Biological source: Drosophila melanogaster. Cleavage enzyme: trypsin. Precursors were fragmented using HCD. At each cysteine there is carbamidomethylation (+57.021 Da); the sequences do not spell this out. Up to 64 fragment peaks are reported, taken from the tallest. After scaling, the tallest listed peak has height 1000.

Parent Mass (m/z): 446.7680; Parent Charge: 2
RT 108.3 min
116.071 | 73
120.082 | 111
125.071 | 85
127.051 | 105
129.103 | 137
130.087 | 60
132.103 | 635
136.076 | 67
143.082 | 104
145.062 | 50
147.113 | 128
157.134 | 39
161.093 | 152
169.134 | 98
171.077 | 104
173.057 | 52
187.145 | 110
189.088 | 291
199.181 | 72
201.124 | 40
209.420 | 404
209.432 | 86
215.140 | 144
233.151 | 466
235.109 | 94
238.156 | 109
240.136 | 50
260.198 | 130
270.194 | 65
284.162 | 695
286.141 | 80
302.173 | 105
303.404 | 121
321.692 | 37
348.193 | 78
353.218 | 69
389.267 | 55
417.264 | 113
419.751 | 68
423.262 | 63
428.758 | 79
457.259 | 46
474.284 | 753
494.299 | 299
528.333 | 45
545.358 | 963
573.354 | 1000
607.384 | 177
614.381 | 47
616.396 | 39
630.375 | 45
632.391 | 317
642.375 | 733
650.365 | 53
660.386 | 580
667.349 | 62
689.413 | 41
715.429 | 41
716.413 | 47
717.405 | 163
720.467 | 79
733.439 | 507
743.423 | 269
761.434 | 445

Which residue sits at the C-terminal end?
L/I, leucine or isoleucine.

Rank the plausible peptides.
RLFGVSTL (confidence 99%)

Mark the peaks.
y1 at 132.103, y2 at 233.151, b2 at 270.194, b3 at 417.264, b4 at 474.284, b5 at 573.354, b6 at 660.386, b7 at 761.434, y2-H2O at 215.140, y3-H2O at 302.173, b4-NH3 at 457.259, b6-H2O at 642.375, b6-H2O^2 at 321.692, b7-H2O at 743.423, a3 at 389.267, a5 at 545.358, a6 at 632.391, a7 at 733.439, int ST-CO at 161.093, int ST-H2O at 171.077, int ST at 189.088, imm(F) at 120.082

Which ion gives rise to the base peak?
The ion observed at m/z 573.354 is b5. It represents the first 5 residues (RLFGV), charge 1+.

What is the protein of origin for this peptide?
Malate dehydrogenase, mitochondrial (Mdh2, Q9VEB1), residues 165 to 172.

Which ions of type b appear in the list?
b2, b3, b4, b5, b6 and b7.